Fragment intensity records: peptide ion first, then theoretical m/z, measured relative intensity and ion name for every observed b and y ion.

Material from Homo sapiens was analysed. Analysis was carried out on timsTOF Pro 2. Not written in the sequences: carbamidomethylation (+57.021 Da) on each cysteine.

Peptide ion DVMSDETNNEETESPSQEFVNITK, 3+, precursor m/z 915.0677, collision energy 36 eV
215.103	471	b(2)
248.160	195	y(2)
346.143	333	b(3)
361.245	296	y(3)
433.175	316	b(4)
475.287	404	y(4)
548.202	340	b(5)
574.356	481	y(5)
581.809	713	y(10)++
625.325	437	y(11)++
677.245	320	b(6)
689.846	999	y(12)++
721.424	279	y(6)
740.370	515	y(13)++
778.292	380	b(7)
804.891	350	y(14)++
850.467	559	y(7)
892.335	582	b(8)
978.525	242	y(8)
983.455	609	y(17)++
1006.378	370	b(9)
1033.979	447	y(18)++
1065.557	37	y(9)
1135.421	340	b(10)
1162.610	357	y(10)
1199.530	481	y(21)++
1249.642	370	y(11)
1265.050	437	y(22)++
1365.511	414	b(12)
1378.685	175	y(12)
1479.733	276	y(13)
1494.554	407	b(13)

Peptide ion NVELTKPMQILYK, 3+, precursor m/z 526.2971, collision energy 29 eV
214.119	327	b(2)
268.676	296	y(4)++
310.176	305	y(2)
343.161	365	b(3)
398.225	195	y(6)++
423.260	402	y(3)
510.799	333	y(8)++
536.344	184	y(4)
557.293	307	b(5)
561.323	309	y(9)++
617.865	391	y(10)++
664.403	145	y(5)
682.386	999	y(11)++
731.921	279	y(12)++
892.496	741	y(7)
1020.591	253	y(8)
1121.639	197	y(9)

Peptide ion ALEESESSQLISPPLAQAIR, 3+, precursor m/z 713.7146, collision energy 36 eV
314.171	413	b(3)
336.214	93	y(6)++
384.740	270	y(7)++
433.266	423	y(8)++
443.214	343	b(4)
476.782	346	y(9)++
487.299	488	y(4)
530.246	398	b(5)
558.336	313	y(5)
659.288	285	b(6)
671.420	313	y(6)
746.320	178	b(7)
768.473	593	y(7)
833.352	198	b(8)
848.965	190	y(16)++
865.525	999	y(8)
952.557	403	y(9)
961.411	326	b(9)
1065.641	133	y(10)
1074.495	235	b(10)
1178.726	223	y(11)
1187.579	323	b(11)

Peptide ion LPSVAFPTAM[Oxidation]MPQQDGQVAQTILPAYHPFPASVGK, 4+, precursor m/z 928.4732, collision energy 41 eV
303.203	176	y(3)
390.235	466	y(4)
397.245	305	b(4)
468.282	395	b(5)
558.325	999	y(6)
615.350	336	b(6)
635.833	385	y(12)++
799.440	274	y(15)++
802.446	160	y(8)
863.470	450	y(16)++
898.988	355	y(17)++
939.505	222	y(9)
948.523	579	y(18)++
1012.552	278	y(19)++
1031.523	222	b(10)
1041.062	293	y(20)++
1098.576	379	y(21)++
1162.563	179	b(11)
1162.605	345	y(22)++
1173.605	542	y(11)
1270.658	166	y(12)
1383.742	244	y(13)
1387.675	314	b(13)

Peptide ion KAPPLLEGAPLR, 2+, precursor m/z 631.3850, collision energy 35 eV
513.314	629	y(5)
642.357	552	y(6)
749.456	461	b(7)
755.441	999	y(7)
965.578	496	y(9)
974.567	587	b(10)
1062.631	901	y(10)
1133.668	489	y(11)

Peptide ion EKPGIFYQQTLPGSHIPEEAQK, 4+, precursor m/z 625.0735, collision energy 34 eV
238.129	289	y(4)++
258.145	194	b(2)
346.208	278	y(3)
351.177	300	y(6)++
412.219	182	b(4)
475.251	275	y(4)
476.248	319	y(8)++
482.250	126	b(8)++
519.764	251	y(9)++
525.303	215	b(5)
548.275	149	y(10)++
596.801	259	y(11)++
596.803	218	b(10)++
604.294	237	y(5)
653.346	251	b(11)++
672.372	226	b(6)
701.346	999	y(6)
703.867	410	y(13)++
767.897	250	y(14)++
814.430	210	y(7)
831.926	218	y(15)++
835.435	401	b(7)
842.428	172	b(15)++
951.489	92	y(8)
963.493	130	b(8)
1038.521	84	y(9)
1043.534	145	y(18)++
1091.552	128	b(9)
1192.596	156	y(11)
1192.600	150	b(10)

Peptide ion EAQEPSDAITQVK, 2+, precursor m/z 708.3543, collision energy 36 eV
329.146	390	b(3)
458.188	222	b(4)
475.287	356	y(4)
588.372	423	y(5)
642.273	407	b(6)
659.409	263	y(6)
757.300	142	b(7)
774.436	243	y(7)
861.468	253	y(8)
941.421	154	b(9)
958.520	999	y(9)
1087.563	300	y(10)

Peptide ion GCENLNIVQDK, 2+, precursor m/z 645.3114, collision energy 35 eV
262.140	896	y(2)
347.102	272	b(3)
390.198	763	y(3)
461.145	380	b(4)
489.267	999	y(4)
574.229	516	b(5)
602.351	277	y(5)
688.272	341	b(6)
716.394	619	y(6)
801.356	182	b(7)
829.478	356	y(7)
900.424	326	b(8)
943.521	410	y(8)
1072.563	599	y(9)

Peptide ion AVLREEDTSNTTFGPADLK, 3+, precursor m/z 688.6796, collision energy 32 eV
260.197	245	y(2)
374.205	356	y(7)++
375.224	183	y(3)
424.729	460	y(8)++
440.298	236	b(4)
446.261	362	y(4)
457.733	267	b(8)++
543.314	184	y(5)
558.270	288	b(10)++
575.791	330	y(11)++
600.335	999	y(6)
608.794	718	b(11)++
698.383	88	b(6)
747.404	353	y(7)
813.410	460	b(7)
845.408	57	b(16)++
848.451	611	y(8)
914.458	260	b(8)
949.499	140	y(9)
1001.490	124	b(9)
1063.542	165	y(10)
1115.533	95	b(10)
1216.580	208	b(11)

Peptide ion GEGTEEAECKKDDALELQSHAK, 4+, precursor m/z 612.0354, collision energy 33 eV
355.209	425	y(3)
442.241	713	y(4)
474.183	149	b(5)
498.777	367	y(9)++
556.291	358	y(10)++
570.299	293	y(5)
603.226	233	b(6)
613.804	418	y(11)++
674.263	355	b(7)
683.383	999	y(6)
803.305	207	b(8)
812.426	355	y(7)
817.354	334	b(15)++
821.914	346	y(14)++
886.436	283	y(15)++
921.954	331	y(16)++
925.510	84	y(8)
986.476	339	y(17)++
1111.574	262	y(10)
1226.601	77	y(11)

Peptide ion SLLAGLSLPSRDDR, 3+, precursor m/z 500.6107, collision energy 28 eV
290.146	270	y(2)
314.207	266	b(3)
405.173	162	y(3)
442.266	286	b(5)
473.241	414	y(8)++
529.783	204	y(9)++
558.294	557	y(10)++
561.274	264	y(4)
593.812	469	y(11)++
648.306	250	y(5)
650.354	999	y(12)++
745.359	248	y(6)
858.443	156	y(7)
1115.580	136	y(10)